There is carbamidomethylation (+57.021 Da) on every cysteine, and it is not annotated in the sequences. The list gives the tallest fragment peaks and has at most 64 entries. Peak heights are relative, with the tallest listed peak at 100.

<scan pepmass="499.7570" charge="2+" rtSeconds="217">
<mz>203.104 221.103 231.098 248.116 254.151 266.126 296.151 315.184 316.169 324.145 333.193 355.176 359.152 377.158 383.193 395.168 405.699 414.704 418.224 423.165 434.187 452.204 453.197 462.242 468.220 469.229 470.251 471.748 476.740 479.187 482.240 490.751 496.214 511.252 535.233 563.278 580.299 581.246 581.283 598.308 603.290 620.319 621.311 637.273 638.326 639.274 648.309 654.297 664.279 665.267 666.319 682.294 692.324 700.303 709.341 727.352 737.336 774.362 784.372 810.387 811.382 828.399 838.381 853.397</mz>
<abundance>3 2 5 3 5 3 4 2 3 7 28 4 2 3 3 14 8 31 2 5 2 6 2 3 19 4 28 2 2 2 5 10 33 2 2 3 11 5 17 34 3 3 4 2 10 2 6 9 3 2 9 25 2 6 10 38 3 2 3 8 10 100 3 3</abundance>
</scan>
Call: GITEQHWK
Est. probability: 99%
Other possibilities: n/a
PTMs: none; Elemental formula: C45H67N13O13; Theoretical neutral mass: 997.4981 Da; Precursor error: +1.3 ppm; Explained intensity: 76%; Bond coverage: 5 of 7; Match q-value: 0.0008; Organism: Acetivibrio thermocellus
Interpreted peaks:
mz,ion
333.19,y2
470.25,y3
598.31,y4
727.35,y5
828.40,y6
414.70,y6^2
666.32,b6
315.18,y2-18
316.17,y2-17
580.30,y4-18
581.28,y4-17
709.34,y5-18
355.18,y5-18^2
810.39,y6-18
405.70,y6-18^2
462.24,y7-18^2
254.15,b3-18
383.19,b4-18
511.25,b5-18
648.31,b6-18
638.33,a6
490.75,parent-18^2
203.10,internal TE-28
231.10,internal TE
266.13,internal QH
296.15,internal HW-28
324.15,internal HW
377.16,internal EQH-18
395.17,internal EQH
452.20,internal QHW
496.21,internal TEQH
581.25,internal EQHW

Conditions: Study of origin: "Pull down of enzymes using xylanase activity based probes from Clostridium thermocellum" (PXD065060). This sample is of Acetivibrio thermocellus DSM 2360 origin. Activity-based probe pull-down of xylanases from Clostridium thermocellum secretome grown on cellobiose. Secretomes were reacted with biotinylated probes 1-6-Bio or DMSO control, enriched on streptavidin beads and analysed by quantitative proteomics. Conditions of this sample: strain: DSM 2360; material: secretome; medium: MTC medium with cellobiose. Proteins were subjected to digestion with trypsin. Spectrometer: timsTOF HT.